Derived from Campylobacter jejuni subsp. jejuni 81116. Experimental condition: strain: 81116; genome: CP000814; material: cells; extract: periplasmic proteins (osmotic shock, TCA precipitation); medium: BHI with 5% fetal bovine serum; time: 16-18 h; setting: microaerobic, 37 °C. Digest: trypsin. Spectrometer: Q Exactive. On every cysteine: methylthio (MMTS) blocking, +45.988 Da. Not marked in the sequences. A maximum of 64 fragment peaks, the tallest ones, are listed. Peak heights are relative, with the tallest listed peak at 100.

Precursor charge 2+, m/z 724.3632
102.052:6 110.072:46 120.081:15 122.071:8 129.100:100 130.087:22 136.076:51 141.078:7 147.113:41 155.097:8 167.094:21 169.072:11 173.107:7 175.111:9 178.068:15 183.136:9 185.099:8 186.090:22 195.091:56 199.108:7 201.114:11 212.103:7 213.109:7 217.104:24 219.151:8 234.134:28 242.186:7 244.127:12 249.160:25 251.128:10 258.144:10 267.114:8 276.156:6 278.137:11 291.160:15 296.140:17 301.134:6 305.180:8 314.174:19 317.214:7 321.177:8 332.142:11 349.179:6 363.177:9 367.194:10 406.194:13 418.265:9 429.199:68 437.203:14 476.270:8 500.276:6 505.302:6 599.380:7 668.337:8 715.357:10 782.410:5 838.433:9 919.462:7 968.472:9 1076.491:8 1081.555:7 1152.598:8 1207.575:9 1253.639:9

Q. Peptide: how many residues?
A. Peptide length = 14 residues.

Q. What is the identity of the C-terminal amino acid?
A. Lysine, written K.

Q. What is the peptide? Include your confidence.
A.
1. GHTALNEGYSLASK (secure)

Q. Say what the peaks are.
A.
110.072,Imm-H
130.087,y1-17
136.076,Imm-Y
147.113,y1
167.094,a2
195.091,b2
296.140,b3
305.180,y3
418.265,y4
505.302,y5
715.357,p-18(2+)
968.472,y9
1081.555,y10
1152.598,y11
1253.639,y12

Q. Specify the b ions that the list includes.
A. b2 and b3.